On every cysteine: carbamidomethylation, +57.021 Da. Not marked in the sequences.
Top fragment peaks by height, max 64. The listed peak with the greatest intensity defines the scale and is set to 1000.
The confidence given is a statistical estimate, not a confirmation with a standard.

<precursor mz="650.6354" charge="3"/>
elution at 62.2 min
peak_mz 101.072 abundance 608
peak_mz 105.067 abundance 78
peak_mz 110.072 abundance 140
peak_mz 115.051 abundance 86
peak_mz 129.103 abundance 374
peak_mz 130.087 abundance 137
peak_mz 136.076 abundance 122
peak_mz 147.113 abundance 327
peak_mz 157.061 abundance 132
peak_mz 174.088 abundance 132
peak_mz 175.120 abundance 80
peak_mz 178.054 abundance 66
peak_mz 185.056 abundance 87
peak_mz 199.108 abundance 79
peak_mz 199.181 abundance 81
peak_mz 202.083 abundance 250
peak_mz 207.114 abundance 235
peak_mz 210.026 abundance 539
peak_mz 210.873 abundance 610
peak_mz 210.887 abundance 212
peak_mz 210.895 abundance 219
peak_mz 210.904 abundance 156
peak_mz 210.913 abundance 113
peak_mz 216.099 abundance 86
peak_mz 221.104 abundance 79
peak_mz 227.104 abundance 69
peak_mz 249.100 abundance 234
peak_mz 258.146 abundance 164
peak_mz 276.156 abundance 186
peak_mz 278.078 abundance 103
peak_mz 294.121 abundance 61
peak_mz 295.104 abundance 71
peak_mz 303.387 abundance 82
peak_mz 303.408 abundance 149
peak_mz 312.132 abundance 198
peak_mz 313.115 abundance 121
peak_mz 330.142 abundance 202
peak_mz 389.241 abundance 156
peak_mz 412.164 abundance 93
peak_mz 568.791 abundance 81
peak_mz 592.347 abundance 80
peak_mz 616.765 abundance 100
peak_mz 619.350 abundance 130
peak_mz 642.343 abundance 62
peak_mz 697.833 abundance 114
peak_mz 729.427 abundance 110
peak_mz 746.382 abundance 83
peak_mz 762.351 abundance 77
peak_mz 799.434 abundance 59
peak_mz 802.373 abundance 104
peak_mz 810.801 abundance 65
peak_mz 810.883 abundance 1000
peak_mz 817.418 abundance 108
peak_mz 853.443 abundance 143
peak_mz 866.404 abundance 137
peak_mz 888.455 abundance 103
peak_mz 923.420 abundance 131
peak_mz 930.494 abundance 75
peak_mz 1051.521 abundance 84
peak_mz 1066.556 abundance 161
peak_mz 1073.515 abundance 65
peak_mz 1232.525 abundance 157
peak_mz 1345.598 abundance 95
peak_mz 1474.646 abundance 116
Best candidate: NSQPEEENRYNAELEK 0.99
Calculated mass: 1948.8763 Da
Error: +4.2 ppm
Matched intensity: 44%
Protein: Serine/threonine-protein phosphatase Pgam5, mitochondrial (Pgam5, O46084)
Position in protein: 65-80
Taxon: Drosophila melanogaster
Precursor neutral mass: 1948.884 Da
Stretches of unproven order: N1-S2, N8-E13
Fragment annotation:
peak_mz 101.072 abundance 608 annotation immonium Q
peak_mz 105.067 abundance 78 annotation n/a
peak_mz 110.072 abundance 140 annotation n/a
peak_mz 115.051 abundance 86 annotation n/a
peak_mz 129.103 abundance 374 annotation y1-H2O
peak_mz 130.087 abundance 137 annotation y1-NH3
peak_mz 136.076 abundance 122 annotation immonium Y
peak_mz 147.113 abundance 327 annotation y1
peak_mz 157.061 abundance 132 annotation n/a
peak_mz 174.088 abundance 132 annotation a2
peak_mz 175.120 abundance 80 annotation n/a
peak_mz 178.054 abundance 66 annotation n/a
peak_mz 185.056 abundance 87 annotation b2-NH3
peak_mz 199.108 abundance 79 annotation n/a
peak_mz 199.181 abundance 81 annotation n/a
peak_mz 202.083 abundance 250 annotation b2
peak_mz 207.114 abundance 235 annotation n/a
peak_mz 210.026 abundance 539 annotation n/a
peak_mz 210.873 abundance 610 annotation n/a
peak_mz 210.887 abundance 212 annotation n/a
peak_mz 210.895 abundance 219 annotation n/a
peak_mz 210.904 abundance 156 annotation n/a
peak_mz 210.913 abundance 113 annotation n/a
peak_mz 216.099 abundance 86 annotation n/a
peak_mz 221.104 abundance 79 annotation n/a
peak_mz 227.104 abundance 69 annotation n/a
peak_mz 249.100 abundance 234 annotation n/a
peak_mz 258.146 abundance 164 annotation y2-H2O
peak_mz 276.156 abundance 186 annotation y2
peak_mz 278.078 abundance 103 annotation n/a
peak_mz 294.121 abundance 61 annotation n/a
peak_mz 295.104 abundance 71 annotation n/a
peak_mz 303.387 abundance 82 annotation n/a
peak_mz 303.408 abundance 149 annotation n/a
peak_mz 312.132 abundance 198 annotation b3-H2O
peak_mz 313.115 abundance 121 annotation b3-NH3
peak_mz 330.142 abundance 202 annotation b3
peak_mz 389.241 abundance 156 annotation y3
peak_mz 412.164 abundance 93 annotation n/a
peak_mz 568.791 abundance 81 annotation y9++
peak_mz 592.347 abundance 80 annotation n/a
peak_mz 616.765 abundance 100 annotation n/a
peak_mz 619.350 abundance 130 annotation n/a
peak_mz 642.343 abundance 62 annotation n/a
peak_mz 697.833 abundance 114 annotation y11++
peak_mz 729.427 abundance 110 annotation n/a
peak_mz 746.382 abundance 83 annotation n/a
peak_mz 762.351 abundance 77 annotation y12++
peak_mz 799.434 abundance 59 annotation n/a
peak_mz 802.373 abundance 104 annotation y13-NH3++
peak_mz 810.801 abundance 65 annotation n/a
peak_mz 810.883 abundance 1000 annotation y13++
peak_mz 817.418 abundance 108 annotation n/a
peak_mz 853.443 abundance 143 annotation n/a
peak_mz 866.404 abundance 137 annotation y14-NH3++
peak_mz 888.455 abundance 103 annotation n/a
peak_mz 923.420 abundance 131 annotation n/a
peak_mz 930.494 abundance 75 annotation n/a
peak_mz 1051.521 abundance 84 annotation n/a
peak_mz 1066.556 abundance 161 annotation n/a
peak_mz 1073.515 abundance 65 annotation n/a
peak_mz 1232.525 abundance 157 annotation n/a
peak_mz 1345.598 abundance 95 annotation n/a
peak_mz 1474.646 abundance 116 annotation n/a

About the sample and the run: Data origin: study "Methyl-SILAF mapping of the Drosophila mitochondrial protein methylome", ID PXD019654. Sampled organism(s): Drosophila melanogaster. Proteins were digested with trypsin. Peptide fragmentation: HCD.